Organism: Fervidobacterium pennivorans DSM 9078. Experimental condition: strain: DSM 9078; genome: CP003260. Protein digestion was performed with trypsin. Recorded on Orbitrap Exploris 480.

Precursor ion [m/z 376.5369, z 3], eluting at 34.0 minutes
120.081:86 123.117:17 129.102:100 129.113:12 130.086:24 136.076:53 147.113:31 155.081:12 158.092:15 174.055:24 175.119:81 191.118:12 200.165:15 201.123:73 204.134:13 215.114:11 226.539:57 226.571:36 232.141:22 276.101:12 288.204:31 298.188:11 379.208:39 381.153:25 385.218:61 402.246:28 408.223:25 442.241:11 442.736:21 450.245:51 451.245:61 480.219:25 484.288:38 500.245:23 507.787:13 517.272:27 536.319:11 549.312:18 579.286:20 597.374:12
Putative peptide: NEHVVVAFGR (confidence 99%)
Modifications: none | Theoretical neutral mass: 1126.5883 Da | Mass error: +0.5 ppm | Matched intensity: 32% | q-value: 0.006 | Protein match: 4-alpha-L-fucosyltransferase (Fuc4NAc transferase) (Ferpe_1102, H9UCG3) | Residues whose order the peaks leave open: N1-H3
Peak assignments:
- 120.08: imm F
- 175.12: y1
- 450.25: y4
- 379.21: y3
- 480.22: b4
- 381.15: b3
- 232.14: y2
- 579.29: b5
- 549.31: y5
- 158.09: y1-NH3
- 129.11: imm R
- 215.11: y2-NH3